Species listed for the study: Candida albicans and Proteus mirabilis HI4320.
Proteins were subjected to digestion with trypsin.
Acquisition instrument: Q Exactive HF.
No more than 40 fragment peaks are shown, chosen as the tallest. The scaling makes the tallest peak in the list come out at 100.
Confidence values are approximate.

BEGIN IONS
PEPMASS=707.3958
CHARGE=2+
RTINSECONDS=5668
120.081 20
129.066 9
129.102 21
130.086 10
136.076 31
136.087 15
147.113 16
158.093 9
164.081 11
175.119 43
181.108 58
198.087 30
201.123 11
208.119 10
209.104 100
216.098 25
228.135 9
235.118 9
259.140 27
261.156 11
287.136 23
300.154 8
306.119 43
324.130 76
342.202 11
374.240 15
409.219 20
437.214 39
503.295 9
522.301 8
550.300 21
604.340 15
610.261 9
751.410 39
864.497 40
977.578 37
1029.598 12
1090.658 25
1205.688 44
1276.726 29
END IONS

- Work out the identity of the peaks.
  175.119 -> y(1), 503.295 -> y(5), 604.340 -> y(6), 751.410 -> y(7), 864.497 -> y(8), 977.578 -> y(9), 1090.658 -> y(10), 1205.688 -> y(11), 1276.726 -> y(12), 209.104 -> b(2), 324.130 -> b(3), 437.214 -> b(4), 550.300 -> b(5), 158.093 -> y(1)-NH3, 259.140 -> y(2)-NH3, 306.119 -> b(3)-H2O, 181.108 -> a(2), 409.219 -> a(4), 522.301 -> a(5), 129.066 -> int GA, 201.123 -> int VT, 228.135 -> int GAV, 300.154 -> int ADI, 342.202 -> int DIL, 120.081 -> imm(F)

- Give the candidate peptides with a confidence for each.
  HADILLFTGAVTR
Probability: 99%

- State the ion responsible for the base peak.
  The ion b(2) accounts for m/z 209.104: the first 2 residues (HA), charge 1+.

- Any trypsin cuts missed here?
  Zero.